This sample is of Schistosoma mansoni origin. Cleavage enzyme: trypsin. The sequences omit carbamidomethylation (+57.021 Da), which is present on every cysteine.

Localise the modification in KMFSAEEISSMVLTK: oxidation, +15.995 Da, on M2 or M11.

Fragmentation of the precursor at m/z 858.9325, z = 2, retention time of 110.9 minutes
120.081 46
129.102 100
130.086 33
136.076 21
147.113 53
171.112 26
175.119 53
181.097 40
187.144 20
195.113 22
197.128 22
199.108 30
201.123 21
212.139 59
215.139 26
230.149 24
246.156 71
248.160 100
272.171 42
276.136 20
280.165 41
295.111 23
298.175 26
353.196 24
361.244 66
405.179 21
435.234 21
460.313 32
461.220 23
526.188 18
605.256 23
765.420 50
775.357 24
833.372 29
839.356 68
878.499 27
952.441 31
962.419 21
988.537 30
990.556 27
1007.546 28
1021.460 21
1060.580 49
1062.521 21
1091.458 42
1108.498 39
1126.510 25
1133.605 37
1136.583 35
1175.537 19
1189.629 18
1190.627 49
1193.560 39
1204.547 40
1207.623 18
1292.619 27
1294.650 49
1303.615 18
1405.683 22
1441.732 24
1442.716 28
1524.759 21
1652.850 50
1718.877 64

The modification is assigned to M2: KM[+15.9949]FSAEEISSMVLTK. It is M2, and not M11, that fits y7 at 765.420, b7 at 839.356 and y12 at 1294.650.

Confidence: confident
Fragment ions:
imm. F 120.08
y1-H2O 129.10
y1-NH3 130.09
y1 147.11
b2-CH4SO 212.14
y2-H2O 230.15
y2 248.16
b2 276.14
y3 361.24
SSMV internal 405.18
y4 460.31
y7 765.42
b7-CH4SO 775.36
b7 839.36
y8 878.50
b8 952.44
y9 1007.55
b9-H2O 1021.46
b10-H2O 1108.50
b10 1126.51
y10 1136.58
y11 1207.62
b12-CH4SO 1292.62
y12 1294.65
y13 1441.73
y14-CH4SO 1524.76